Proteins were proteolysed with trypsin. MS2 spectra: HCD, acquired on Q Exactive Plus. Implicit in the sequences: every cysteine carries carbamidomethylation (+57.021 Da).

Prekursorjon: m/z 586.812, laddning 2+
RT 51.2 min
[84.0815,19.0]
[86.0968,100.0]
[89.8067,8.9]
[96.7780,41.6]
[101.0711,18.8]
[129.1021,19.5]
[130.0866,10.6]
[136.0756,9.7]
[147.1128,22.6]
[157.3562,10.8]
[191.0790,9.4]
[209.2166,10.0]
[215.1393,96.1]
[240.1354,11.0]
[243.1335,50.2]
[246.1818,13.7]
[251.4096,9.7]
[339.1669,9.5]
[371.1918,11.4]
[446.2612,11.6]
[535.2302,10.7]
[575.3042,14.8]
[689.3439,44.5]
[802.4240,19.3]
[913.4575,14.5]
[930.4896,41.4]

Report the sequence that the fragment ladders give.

Since the precursor at m/z 586.812 has charge 2+, its neutral mass is 1171.609 Da.

y series from the C-terminal end, starting value H2O + H+ (19.018):
y1 147.1128: +128.0950 = K
y2 246.1818: +99.0690 = V
y4 446.2612: +200.0794 = a mass that would fit A + E
y5 575.3042: +129.0430 = E
y6 689.3439: +114.0397 = N
y7 802.4240: +113.0801 = L/I
y8 930.4896: +128.0656 = Q
The last y ion falls 242.13 short of MH+, which corresponds to a mass that would fit E + L/I, or K + N

b-ion ladder, read starting at the N-terminus, from a single proton (1.007):
b2 243.1335: +242.1262 = a mass that would fit E + L/I, or K + N
b3 371.1918: +128.0583 = Q

From these steps alone: [gap 242.1262]QLNE[gap 200.0794]VK. Read L as L or I.

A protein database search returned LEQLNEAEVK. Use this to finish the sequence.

242.1262 = LE (calculated 242.127)
200.0794 = AE (calculated 200.080)
Whole peptide: calculated 1171.608 Da, measured 1171.609.

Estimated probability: 99%
Peak identities: 84.0815 -> K-NH3 immonium; 86.0968 -> L/I immonium; 101.0711 -> Q immonium; 129.1021 -> y1-H2O; 130.0866 -> y1-NH3; 147.1128 -> y1; 215.1393 -> a2; 243.1335 -> b2; 246.1818 -> y2; 371.1918 -> b3; 446.2612 -> y4; 575.3042 -> y5; 689.3439 -> y6; 802.4240 -> y7; 913.4575 -> y8-NH3; 930.4896 -> y8